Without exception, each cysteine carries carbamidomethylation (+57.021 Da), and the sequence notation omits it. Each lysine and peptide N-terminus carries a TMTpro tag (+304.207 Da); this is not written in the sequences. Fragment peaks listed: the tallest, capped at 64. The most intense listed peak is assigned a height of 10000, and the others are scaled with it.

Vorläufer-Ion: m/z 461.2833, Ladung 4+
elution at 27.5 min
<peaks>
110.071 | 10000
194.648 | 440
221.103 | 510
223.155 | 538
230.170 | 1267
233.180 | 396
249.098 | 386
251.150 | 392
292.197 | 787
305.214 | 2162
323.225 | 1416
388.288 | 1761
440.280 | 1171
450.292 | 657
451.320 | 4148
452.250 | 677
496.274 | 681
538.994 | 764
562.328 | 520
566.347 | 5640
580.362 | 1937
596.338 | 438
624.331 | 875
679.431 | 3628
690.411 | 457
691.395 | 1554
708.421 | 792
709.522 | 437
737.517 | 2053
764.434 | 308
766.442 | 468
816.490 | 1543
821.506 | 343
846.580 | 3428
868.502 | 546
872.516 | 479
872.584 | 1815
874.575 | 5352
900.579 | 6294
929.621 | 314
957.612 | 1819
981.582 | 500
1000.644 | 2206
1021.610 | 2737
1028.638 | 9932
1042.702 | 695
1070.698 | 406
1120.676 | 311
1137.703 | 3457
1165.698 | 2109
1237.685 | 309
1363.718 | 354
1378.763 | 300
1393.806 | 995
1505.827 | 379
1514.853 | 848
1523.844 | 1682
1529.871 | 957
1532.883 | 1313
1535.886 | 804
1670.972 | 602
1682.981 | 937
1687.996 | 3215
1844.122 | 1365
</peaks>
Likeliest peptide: KHM[Oxidation]LQEK
Estimated probability: 0.99
Modified residues: oxidation on M3 | Molecular formula: C63[13C]21H143N15[15N]6O21S | Precursor error: +1.4 ppm | Residues the ladder does not order: none
Annotation: 110.071 (immonium H), 292.197 (b2+++), 305.214 (cleaved tag), 451.320 (y1+), 580.362 (y2+), 690.411 (y3-H2O+), 691.395 (y3-NH3+), 708.421 (y3+), 709.522 (a1+), 737.517 (b1+), 821.506 (y4+), 846.580 (a2+), 874.575 (b2+), 957.612 (b3-CH4SO+), 1021.610 (b3+), 1070.698 (b4-CH4SO+)

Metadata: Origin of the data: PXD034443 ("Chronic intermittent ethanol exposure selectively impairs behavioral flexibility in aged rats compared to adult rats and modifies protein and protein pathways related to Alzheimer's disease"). Biological source: Rattus norvegicus. Recorded for this sample: material: hippocampus; time: young adult (8 weeks old at start); tmt mix: ethanol gavage and water gavage rats; fraction: 15. Enzymatic digestion was performed using trypsin. Run on Q Exactive HF.